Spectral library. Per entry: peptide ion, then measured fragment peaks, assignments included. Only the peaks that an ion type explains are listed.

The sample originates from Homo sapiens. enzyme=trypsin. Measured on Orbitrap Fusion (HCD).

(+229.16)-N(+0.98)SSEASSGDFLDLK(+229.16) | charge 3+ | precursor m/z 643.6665
[120.080,100] <F immonium>
[230.170,99] <intact tag>
[260.087,15] <int SGD>
[345.196,35] <b_1>
[376.275,94] <y_1>
[489.358,77] <y_2>
[604.385,68] <y_3>
[648.301,36] <b_4>
[717.470,19] <y_4>
[719.336,36] <b_5>
[806.369,17] <b_6>
[1065.451,50] <b_9>
ID confidence: near certain

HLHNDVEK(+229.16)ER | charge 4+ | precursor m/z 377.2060
[158.092,10] <y_1-NH3>
[175.119,100] <y_1>
[194.608,25] <b_3(2+)>
[223.155,35] <a_2>
[230.170,58] <intact tag>
[251.150,37] <b_2>
[251.629,20] <b_4(2+)>
[300.630,27] <b_5-NH3(2+)>
[304.164,7] <y_2>
[309.144,26] <b_5(2+)>
[331.213,22] <y_3(2+)>
[370.197,48] <b_3-H2O>
[386.728,21] <y_4-H2O(2+)>
[388.211,7] <b_3>
[395.733,59] <y_4(2+)>
[419.229,9] <y_8(3+)>
[445.268,45] <y_5(2+)>
[487.306,7] <int EK(+229.16)>
[502.783,15] <y_6(2+)>
[559.806,20] <y_7(2+)>
ID confidence: near certain

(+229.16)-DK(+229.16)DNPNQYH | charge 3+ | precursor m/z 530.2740
[136.075,37] <Y immonium>
[156.076,100] <y_1>
[212.102,9] <int NP>
[230.169,20] <intact tag>
[301.128,6] <y_2-H2O>
[319.139,9] <y_2>
[340.160,4] <int PNQ>
[345.196,6] <b_1>
[351.730,3] <b_2(2+)>
[409.243,54] <b_3(2+)>
[457.750,5] <b_4-NH3(2+)>
[466.265,74] <b_4(2+)>
[514.792,8] <b_5(2+)>
[571.812,41] <b_6(2+)>
[627.331,4] <b_7-NH3(2+)>
[635.840,15] <b_7(2+)>
[817.474,5] <b_3>
[931.527,5] <b_4>
[1142.614,4] <b_6>
ID confidence: near certain

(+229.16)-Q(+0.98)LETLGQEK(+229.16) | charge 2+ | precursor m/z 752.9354
[230.170,100] <intact tag>
[331.218,18] <a_1>
[359.212,42] <b_1>
[376.276,33] <y_1>
[472.294,16] <b_2>
[505.317,11] <y_2>
[601.336,27] <b_3>
[633.377,9] <y_3>
[690.400,28] <y_4>
[702.384,22] <b_4>
[743.928,7] <prec-H2O(2+)>
[744.427,9] <prec-NH3(2+)>
[803.480,11] <y_5>
[815.466,14] <b_5>
[872.493,14] <b_6>
[904.532,16] <y_6>
[1000.547,9] <b_7>
[1033.566,13] <y_7>
[1129.587,15] <b_8>
[1146.654,12] <y_8>
ID confidence: near certain